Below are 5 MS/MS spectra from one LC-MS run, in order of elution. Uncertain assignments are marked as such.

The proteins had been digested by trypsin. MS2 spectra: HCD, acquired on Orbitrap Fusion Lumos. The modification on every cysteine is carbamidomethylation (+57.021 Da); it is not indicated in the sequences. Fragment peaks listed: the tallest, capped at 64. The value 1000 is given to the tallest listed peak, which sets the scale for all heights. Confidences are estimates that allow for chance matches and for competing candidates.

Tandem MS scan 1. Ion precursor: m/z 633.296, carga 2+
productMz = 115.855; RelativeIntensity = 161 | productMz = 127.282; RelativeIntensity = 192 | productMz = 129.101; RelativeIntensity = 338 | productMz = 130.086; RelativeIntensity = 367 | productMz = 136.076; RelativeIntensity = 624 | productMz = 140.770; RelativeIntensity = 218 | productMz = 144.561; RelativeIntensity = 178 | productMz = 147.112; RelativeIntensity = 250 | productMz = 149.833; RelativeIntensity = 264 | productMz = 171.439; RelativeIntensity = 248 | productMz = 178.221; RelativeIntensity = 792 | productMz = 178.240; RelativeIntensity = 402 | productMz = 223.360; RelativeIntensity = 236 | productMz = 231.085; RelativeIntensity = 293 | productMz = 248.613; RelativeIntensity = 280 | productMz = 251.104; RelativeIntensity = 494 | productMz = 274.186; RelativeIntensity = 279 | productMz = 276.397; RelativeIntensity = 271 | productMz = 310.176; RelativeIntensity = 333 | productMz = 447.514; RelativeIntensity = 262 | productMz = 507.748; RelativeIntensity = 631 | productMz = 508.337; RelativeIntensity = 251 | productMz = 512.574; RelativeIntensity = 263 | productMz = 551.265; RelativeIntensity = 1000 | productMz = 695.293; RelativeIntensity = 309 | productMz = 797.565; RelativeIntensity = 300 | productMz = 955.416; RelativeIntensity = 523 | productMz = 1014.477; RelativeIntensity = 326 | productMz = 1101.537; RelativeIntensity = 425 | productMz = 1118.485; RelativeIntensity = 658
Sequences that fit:
1. YSCQRPYYK picked at isotope +1 [high, 99%]
Formula: C57H81N15O16S
Fragment assignments: y1-H2O 129.101, y1-NH3 130.086, imm Y 136.076, y1 147.112, b2 251.104, y2 310.176, y7++ 507.748, y8++ 551.265, b5 695.293, b7 955.416, y7 1014.477, b8 1118.485

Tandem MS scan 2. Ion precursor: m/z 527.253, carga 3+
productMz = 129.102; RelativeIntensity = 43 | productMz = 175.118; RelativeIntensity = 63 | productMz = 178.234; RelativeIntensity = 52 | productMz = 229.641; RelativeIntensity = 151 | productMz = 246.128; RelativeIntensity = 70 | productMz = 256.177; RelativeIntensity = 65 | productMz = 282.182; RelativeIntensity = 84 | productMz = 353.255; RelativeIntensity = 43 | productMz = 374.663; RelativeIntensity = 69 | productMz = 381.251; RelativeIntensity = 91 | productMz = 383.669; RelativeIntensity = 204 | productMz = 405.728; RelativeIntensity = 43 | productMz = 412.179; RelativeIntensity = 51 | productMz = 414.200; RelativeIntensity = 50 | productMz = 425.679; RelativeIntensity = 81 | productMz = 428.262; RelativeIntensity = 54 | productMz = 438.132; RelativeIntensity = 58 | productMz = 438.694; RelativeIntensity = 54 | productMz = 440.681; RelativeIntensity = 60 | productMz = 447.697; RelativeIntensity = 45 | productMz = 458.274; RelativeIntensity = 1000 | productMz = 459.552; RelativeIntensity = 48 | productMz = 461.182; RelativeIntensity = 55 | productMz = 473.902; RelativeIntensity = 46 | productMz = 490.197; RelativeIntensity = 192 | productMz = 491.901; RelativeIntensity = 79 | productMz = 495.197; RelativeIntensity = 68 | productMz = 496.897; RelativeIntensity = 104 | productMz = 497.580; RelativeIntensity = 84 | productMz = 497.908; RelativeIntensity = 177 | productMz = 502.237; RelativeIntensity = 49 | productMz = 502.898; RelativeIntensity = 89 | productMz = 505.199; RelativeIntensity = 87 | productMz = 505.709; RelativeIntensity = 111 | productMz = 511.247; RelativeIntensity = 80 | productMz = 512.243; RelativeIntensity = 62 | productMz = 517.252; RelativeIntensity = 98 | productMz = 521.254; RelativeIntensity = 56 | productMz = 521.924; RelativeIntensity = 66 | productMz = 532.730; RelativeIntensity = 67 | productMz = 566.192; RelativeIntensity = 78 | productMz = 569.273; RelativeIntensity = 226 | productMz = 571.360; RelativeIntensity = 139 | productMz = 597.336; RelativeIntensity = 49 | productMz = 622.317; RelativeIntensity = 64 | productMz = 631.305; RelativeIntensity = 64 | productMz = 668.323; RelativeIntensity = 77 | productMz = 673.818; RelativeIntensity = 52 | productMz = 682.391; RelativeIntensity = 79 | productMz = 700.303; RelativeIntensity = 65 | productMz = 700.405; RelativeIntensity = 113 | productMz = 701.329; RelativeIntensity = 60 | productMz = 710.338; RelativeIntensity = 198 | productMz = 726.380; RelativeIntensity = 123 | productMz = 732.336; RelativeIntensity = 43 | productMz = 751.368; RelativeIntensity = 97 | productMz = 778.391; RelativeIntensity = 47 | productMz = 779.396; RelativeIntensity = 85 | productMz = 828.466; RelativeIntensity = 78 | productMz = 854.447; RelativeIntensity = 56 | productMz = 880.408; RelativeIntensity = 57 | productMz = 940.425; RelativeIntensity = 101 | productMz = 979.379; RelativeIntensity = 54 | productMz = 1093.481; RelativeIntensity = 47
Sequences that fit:
1. VREQSVQEIPVSR and an iron(III) ion in place of three protons (+52.911 Da), position not fixed by the fragments [fairly high, 90%]
Fragment assignments: y1 175.118, y4++ 229.641, b2 256.177, y7-H2O++ 405.728, b3 438.132, b7++ 440.681, y4 458.274, b8++ 505.199, precursor-H2O+++ 521.254, b4 566.192, y5 571.360, y6-H2O 682.391, y6 700.405, y12-NH3++ 732.336, y7 828.466

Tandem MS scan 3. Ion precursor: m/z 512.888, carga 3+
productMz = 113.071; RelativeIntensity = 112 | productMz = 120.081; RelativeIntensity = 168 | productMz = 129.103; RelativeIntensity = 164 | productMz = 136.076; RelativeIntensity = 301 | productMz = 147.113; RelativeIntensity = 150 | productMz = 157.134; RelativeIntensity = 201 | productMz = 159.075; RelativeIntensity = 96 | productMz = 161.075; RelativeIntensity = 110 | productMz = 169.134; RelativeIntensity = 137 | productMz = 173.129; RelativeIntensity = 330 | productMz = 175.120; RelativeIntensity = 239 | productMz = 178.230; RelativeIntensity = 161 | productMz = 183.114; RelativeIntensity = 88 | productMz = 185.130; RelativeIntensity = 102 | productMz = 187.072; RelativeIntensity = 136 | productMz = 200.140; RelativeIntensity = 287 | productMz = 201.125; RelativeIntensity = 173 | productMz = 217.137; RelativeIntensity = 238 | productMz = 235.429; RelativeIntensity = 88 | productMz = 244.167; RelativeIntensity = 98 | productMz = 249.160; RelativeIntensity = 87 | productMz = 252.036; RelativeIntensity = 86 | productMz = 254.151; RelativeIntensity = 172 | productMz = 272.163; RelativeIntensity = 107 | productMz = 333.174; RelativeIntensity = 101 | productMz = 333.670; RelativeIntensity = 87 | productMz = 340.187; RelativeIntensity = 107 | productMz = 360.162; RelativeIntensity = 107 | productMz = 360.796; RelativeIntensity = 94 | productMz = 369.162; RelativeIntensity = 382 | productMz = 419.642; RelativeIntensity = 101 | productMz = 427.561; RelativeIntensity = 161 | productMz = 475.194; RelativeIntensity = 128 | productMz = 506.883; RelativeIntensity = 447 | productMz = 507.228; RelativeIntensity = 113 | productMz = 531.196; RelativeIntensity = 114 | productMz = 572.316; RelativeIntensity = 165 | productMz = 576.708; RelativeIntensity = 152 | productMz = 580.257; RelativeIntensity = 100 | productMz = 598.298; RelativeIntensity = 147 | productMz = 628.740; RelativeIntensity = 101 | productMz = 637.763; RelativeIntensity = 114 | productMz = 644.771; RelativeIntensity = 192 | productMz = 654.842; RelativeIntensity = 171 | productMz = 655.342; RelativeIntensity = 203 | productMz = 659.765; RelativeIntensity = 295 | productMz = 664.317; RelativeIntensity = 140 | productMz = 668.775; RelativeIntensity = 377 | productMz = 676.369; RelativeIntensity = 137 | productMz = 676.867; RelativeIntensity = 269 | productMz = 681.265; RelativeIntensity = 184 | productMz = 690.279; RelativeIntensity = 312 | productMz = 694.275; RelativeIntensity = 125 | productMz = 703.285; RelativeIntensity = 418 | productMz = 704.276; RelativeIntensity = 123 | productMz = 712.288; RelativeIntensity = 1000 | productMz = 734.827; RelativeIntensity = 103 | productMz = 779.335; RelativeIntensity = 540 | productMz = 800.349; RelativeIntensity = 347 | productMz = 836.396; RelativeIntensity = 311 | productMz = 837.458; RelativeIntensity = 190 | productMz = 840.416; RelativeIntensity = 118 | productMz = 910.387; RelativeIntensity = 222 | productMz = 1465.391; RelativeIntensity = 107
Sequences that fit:
1. LSALAAGDGSGYTCR plus a calcium ion in place of two protons (+37.947 Da), site not determined [low, 40%]
Fragment assignments: imm Y 136.076, a2 173.129, y1 175.120, b2-H2O 183.114, b2 201.125, a3 244.167, b3-H2O 254.151, b3 272.163, y14+++ 475.194, precursor-H2O+++ 506.883, y11++ 576.708, y13-H2O++ 659.765, y13++ 668.775, y14-H2O++ 703.285, y14++ 712.288, y7 800.349

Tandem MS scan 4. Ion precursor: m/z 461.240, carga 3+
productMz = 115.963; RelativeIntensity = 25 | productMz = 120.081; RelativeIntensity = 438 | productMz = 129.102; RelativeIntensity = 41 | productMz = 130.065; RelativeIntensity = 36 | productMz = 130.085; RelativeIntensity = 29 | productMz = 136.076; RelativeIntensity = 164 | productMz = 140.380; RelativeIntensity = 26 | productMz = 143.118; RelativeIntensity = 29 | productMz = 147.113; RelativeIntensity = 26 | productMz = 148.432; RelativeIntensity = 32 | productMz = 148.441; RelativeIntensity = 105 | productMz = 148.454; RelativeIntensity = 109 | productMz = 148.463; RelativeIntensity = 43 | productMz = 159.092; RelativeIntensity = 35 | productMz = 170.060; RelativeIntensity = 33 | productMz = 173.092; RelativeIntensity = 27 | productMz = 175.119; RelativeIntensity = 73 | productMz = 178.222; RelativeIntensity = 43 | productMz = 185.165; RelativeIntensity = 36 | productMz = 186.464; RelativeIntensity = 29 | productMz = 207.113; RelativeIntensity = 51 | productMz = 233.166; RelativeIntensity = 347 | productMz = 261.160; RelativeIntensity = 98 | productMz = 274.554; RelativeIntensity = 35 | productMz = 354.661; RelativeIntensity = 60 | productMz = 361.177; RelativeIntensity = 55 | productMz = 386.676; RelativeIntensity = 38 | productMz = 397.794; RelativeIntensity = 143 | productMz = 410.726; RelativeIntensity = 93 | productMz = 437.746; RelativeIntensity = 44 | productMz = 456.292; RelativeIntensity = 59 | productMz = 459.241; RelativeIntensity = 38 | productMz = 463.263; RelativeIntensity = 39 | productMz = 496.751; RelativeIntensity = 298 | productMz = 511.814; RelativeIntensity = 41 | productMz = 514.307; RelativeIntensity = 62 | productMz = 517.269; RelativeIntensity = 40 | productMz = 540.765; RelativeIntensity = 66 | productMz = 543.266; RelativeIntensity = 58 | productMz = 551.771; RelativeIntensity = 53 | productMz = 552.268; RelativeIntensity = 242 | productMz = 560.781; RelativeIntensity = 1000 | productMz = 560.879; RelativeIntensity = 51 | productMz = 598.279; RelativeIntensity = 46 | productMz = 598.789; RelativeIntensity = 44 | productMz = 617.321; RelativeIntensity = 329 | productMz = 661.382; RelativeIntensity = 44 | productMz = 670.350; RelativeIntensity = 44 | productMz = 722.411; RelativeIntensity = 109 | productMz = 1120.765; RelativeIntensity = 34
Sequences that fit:
1. FLQGDRFGTSPR picked at isotope +1 [high, 99%]
Formula: C61H93N19O18
Fragment assignments: imm F 120.081, y1 175.119, a2 233.166, b2 261.160, y7++ 410.726, y9++ 496.751, y5 517.269, y10-H2O++ 551.771, y10-NH3++ 552.268, y10++ 560.781, y11++ 617.321

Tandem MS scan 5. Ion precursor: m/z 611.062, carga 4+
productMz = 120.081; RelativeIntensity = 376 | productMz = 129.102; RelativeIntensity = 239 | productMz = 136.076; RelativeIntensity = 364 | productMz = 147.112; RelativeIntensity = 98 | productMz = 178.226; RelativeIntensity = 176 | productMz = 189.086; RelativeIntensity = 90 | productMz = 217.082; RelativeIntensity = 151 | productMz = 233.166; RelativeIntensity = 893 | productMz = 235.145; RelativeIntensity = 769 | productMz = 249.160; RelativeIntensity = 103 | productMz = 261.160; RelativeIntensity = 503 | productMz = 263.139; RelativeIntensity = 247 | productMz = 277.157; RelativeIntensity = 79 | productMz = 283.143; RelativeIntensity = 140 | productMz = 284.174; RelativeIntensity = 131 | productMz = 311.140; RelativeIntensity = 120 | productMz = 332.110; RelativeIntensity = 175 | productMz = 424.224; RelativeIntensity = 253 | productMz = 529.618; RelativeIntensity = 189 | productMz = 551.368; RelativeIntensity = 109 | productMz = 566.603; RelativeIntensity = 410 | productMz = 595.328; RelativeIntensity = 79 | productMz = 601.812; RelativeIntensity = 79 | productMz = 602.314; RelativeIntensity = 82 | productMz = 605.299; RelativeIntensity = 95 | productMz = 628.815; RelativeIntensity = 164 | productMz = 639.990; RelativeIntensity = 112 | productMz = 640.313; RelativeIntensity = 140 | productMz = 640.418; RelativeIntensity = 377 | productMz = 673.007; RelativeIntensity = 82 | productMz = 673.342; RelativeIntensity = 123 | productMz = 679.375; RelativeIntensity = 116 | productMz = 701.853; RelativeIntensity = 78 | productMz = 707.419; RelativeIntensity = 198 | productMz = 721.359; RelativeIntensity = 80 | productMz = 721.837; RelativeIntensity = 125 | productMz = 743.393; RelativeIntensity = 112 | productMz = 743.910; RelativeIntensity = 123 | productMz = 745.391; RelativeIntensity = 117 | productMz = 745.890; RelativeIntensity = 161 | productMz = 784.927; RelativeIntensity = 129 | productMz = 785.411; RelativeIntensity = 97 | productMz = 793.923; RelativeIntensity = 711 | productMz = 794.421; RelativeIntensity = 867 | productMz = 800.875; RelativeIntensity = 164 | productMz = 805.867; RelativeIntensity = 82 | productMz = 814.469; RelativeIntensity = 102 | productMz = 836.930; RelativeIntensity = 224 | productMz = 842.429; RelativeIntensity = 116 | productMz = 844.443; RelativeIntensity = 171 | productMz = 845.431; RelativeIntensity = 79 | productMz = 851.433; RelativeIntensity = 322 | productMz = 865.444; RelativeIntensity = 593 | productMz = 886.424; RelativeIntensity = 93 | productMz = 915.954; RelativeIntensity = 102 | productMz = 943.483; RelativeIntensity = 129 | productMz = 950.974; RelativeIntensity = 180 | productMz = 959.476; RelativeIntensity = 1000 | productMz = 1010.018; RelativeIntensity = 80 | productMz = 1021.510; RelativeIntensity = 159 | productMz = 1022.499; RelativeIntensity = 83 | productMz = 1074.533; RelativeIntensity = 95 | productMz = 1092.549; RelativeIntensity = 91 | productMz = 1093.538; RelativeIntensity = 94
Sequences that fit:
1. LFYVSEDPSDVSEKHPNLVHK picked at isotope +1 [high, 99%]
Formula: C110H166N28O35
Fragment assignments: imm F 120.081, y1-H2O 129.102, imm Y 136.076, y1 147.112, int SE-CO 189.086, int SE 217.082, a2 233.166, int YV-CO 235.145, b2 261.160, int YV 263.139, int FY-CO 283.143, y2 284.174, int FY 311.140, int SED 332.110, b3 424.224, y14+++ 529.618, y17+++ 639.990, y18+++ 673.007, y18+++ 13C 673.342, y6 707.419, b6-H2O 721.359, y13++ 745.391, y13++ 13C 745.890, y14-H2O++ 784.927, y14-NH3++ 785.411, y14++ 793.923, y14++ 13C 794.421, y15-H2O++ 842.429, y15++ 851.433, y16++ 915.954, y17-NH3++ 950.974, y17++ 959.476